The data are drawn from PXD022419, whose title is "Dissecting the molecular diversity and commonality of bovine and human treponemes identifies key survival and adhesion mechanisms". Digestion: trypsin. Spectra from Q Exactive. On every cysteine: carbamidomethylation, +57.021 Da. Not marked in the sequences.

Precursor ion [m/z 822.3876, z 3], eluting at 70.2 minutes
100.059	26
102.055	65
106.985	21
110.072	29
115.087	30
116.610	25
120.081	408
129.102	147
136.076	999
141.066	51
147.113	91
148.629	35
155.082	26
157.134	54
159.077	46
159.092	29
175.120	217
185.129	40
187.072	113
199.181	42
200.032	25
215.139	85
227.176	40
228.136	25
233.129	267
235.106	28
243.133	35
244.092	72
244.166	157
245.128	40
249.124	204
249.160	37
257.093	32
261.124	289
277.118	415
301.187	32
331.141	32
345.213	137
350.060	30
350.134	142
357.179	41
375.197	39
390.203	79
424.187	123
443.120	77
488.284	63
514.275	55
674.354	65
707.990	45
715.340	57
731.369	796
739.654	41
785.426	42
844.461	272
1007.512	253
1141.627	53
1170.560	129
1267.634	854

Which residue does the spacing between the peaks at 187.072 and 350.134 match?
The residue mass of tyrosine (Y) is 163.063, which matches the gap of 163.062.

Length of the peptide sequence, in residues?
Residue count: 22.

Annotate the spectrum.
mz,ion
175.120,y1
375.197,y3
488.284,y4
674.354,y6
731.369,y7
844.461,y8
1007.512,y9
1170.560,y10
1267.634,y11
187.072,b2
350.134,b3
357.179,y7-H2O^2+
159.077,a2
157.134,internal IA-CO
185.129,internal IA
215.139,internal EI-CO
228.136,internal IGG
233.129,internal PY-CO
243.133,internal EI
244.092,internal GGE
261.124,internal PY
331.141,internal CGL
424.187,internal PYY
102.055,immonium E
120.081,immonium F
136.076,immonium Y

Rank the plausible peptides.
GEYVSFANCGLPYYIGGEIAER
Confidence in the match: 0.99
Other contenders: none in contention

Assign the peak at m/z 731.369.
m/z 731.369 is assigned as y7, that is, the last 7 residues (GGEIAER), charge 1+.

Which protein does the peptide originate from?
Pyridine nucleotide-disulfide oxidoreductase (FUT82_17000, A0A0B7GSM5, Treponema phagedenis), residues 34 to 55.